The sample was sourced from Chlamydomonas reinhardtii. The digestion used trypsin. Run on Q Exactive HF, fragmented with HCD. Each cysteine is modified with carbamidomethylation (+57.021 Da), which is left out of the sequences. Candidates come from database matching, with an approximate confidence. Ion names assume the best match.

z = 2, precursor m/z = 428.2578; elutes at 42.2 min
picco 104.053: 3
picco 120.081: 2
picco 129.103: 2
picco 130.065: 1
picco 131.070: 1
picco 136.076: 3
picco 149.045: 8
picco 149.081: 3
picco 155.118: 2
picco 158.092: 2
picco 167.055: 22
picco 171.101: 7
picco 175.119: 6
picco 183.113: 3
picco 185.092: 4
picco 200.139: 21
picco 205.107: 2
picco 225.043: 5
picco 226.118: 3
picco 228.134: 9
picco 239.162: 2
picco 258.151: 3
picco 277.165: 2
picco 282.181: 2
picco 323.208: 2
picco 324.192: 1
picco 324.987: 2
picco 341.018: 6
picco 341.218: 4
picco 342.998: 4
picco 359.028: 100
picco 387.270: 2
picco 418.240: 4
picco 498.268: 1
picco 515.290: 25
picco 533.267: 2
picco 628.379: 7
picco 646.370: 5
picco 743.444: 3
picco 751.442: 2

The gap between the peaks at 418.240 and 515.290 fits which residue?
For a gap of 97.050, the match is proline (P), with residue mass 97.053.

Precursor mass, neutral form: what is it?
Applying (m/z − 1.00728) × 2 yields 854.501 Da.

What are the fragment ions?
| m/z | ion |
|---|---|
| 515.290 | y(5) |
| 200.139 | a(2) |
| 228.134 | b(2) |
| 628.379 | y(6) |
| 175.119 | y(1) |
| 341.218 | b(3) |
| 418.240 | y(4) |
| 258.151 | y(5)(2+) |
| 158.092 | y(1)-17 |
| 323.208 | b(3)-18 |
| 324.192 | b(3)-17 |
| 498.268 | y(5)-17 |

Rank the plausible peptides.
* NLLPSGVR - 0.98

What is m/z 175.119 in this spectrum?
The peak at m/z 175.119 comes from y(1), that is, the last residue (R), charge 1+.

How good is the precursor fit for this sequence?
theoretical_mz=428.2560; error=+4.3 ppm.

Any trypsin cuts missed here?
Zero missed sites.